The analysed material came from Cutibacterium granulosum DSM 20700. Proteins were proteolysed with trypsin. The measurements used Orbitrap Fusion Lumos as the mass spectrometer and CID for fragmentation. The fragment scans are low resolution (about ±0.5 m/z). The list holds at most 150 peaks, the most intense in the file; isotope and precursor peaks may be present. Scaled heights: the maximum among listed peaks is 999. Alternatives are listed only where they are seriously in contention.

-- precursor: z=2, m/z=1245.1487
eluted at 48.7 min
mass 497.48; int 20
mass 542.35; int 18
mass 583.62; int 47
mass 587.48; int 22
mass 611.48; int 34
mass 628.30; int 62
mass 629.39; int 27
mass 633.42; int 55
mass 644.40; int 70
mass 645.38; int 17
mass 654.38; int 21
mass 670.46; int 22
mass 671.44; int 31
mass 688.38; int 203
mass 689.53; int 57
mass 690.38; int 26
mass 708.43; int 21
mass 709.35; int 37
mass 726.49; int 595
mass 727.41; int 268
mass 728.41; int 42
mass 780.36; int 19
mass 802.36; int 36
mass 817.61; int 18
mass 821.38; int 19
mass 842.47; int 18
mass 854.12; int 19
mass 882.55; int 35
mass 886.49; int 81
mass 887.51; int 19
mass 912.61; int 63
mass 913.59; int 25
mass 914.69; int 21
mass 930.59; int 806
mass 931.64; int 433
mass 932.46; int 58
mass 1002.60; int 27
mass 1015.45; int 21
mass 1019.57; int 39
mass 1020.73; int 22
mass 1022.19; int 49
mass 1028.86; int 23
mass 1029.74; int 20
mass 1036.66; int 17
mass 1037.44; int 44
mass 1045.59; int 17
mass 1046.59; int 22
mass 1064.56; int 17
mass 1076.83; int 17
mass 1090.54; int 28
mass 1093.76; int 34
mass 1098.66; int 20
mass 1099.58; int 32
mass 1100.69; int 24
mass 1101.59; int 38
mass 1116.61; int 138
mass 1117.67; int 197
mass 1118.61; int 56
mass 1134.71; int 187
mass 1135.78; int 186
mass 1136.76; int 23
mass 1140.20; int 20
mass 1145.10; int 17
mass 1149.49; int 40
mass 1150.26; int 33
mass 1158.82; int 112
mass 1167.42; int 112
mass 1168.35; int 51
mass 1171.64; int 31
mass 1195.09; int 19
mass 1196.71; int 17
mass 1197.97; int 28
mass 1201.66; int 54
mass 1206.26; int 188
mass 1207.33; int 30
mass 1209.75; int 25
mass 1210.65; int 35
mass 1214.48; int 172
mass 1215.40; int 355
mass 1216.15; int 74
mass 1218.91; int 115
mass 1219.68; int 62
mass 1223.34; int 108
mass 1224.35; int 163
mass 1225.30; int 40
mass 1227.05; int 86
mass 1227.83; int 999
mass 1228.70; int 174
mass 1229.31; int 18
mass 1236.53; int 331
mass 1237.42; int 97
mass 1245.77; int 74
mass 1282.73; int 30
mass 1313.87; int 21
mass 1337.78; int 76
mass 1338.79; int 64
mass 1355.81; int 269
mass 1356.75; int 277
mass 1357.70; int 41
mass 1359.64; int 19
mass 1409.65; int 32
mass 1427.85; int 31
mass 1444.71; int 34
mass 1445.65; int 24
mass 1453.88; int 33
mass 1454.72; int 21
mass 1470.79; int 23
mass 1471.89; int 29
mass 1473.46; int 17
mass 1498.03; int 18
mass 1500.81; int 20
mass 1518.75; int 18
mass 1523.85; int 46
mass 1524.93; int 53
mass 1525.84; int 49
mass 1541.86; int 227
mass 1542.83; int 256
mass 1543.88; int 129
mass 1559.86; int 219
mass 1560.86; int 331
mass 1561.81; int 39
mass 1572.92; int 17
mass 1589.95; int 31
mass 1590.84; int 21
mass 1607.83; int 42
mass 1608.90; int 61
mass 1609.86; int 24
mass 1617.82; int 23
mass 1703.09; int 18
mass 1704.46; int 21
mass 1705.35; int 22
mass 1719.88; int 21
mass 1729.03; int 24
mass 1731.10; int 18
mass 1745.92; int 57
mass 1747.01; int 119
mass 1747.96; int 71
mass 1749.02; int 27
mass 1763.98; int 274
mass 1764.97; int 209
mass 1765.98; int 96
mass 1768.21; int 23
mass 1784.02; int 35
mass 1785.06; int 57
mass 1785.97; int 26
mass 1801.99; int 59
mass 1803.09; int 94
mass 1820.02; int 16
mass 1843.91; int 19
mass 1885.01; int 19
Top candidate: IREVLDRHDFYDIETPTLTR
Probability: 90%
Modifications: none
Calculated monoisotopic mass: 2488.2710 Da
Matched intensity: 48%
Cleavages seen: 8 of 19
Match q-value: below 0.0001
Taxon: Cutibacterium granulosum
Precursor neutral mass: 2488.283 Da
Peak annotations: y8 930.59; b6 726.49; y8 iso1 931.64; precursor-18(2+) 1236.53; y11 iso1 1356.75; y14 1763.98; y11 1355.81; b6 iso1 727.41; b12-17 1542.83; b12-18 1541.86; b12 1559.86; y14 iso1 1764.97; y6 688.38; b9-17 1117.67; b9 1134.71; b9-18 1116.61; b12-17 iso1 1543.88; y14-17 1747.01; y11-18 1337.78; y14-17 iso1 1747.96; y8-18 912.61; b14 1801.99; y6 iso1 689.53; y14-18 1745.92; b9-17 iso1 1118.61; y13 1607.83; b8 1019.57; b14-18 1784.02; b5 611.48; y13-18 1589.95; y6-17 671.44; b11-17 1427.85; b8-17 1002.60; y12 1470.79; y6-18 670.46; y5 587.48; b8 iso1 1020.73; b6-18 708.43; b15-18 1885.01